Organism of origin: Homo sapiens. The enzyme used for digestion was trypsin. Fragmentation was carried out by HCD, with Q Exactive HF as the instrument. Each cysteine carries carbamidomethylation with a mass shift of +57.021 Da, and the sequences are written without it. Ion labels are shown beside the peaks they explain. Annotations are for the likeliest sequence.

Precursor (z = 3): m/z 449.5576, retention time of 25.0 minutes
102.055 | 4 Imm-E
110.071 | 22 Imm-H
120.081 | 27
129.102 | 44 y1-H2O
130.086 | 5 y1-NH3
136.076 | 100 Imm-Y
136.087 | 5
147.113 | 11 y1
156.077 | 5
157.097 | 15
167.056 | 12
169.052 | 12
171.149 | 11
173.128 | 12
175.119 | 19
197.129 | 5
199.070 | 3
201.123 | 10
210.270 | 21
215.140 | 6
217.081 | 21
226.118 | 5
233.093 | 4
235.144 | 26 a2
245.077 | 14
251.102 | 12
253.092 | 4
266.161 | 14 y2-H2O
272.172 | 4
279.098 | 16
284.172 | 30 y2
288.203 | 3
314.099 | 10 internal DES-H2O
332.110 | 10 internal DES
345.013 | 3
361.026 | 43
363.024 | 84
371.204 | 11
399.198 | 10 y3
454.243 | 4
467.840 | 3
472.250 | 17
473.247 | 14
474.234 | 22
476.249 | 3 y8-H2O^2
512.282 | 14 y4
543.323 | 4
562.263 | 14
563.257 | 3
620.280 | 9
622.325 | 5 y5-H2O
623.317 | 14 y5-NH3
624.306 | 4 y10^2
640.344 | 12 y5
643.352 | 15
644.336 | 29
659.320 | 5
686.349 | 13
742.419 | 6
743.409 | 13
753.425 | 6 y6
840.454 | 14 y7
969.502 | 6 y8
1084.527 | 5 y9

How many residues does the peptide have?
11 amino acid residues.

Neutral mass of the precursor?
1345.651 Da, from (m/z − 1.00728) × 3.

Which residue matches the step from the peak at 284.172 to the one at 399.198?
That is a gap of 115.026, so it matches aspartate (D) (residue mass 115.027).

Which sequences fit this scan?
VYDESIQLDHK
Confidence in the match: high
Alternative assignments: none found

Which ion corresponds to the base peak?
m/z 136.076 represents Imm-Y, namely the immonium ion of tyrosine.

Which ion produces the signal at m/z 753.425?
At m/z 753.425: y6, corresponding to the last 6 residues (IQLDHK), charge 1+.